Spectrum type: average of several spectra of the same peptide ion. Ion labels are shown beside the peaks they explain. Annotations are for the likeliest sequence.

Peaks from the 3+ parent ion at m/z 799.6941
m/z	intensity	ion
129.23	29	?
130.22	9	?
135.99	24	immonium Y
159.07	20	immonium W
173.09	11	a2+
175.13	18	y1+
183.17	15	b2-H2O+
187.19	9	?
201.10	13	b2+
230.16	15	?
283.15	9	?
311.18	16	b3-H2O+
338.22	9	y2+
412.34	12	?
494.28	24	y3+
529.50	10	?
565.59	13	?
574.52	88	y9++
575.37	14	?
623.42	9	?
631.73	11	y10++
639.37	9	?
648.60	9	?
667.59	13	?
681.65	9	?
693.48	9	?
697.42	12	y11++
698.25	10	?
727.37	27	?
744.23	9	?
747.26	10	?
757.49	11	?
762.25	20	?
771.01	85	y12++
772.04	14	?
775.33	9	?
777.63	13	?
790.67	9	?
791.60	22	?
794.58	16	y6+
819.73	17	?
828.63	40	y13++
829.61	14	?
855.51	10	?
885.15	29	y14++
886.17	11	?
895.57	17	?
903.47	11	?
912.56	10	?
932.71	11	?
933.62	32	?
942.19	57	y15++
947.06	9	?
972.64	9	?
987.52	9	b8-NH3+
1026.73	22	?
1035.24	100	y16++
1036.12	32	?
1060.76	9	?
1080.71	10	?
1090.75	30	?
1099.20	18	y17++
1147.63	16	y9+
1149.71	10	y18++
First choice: VTQWNLDFMDHSEQGDRYR (0.99)
Mods: none | Elemental formula: C103H149N31O34S | Calculated mass: 2396.0604 Da | Bond coverage: 14 of 18 | Residues whose order the peaks leave open: H11-E13, Q14-D16

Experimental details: The sample derives from Zea mays. Ions fragmented via HCD. Low-resolution MS/MS; allow 0.5 m/z on fragment masses.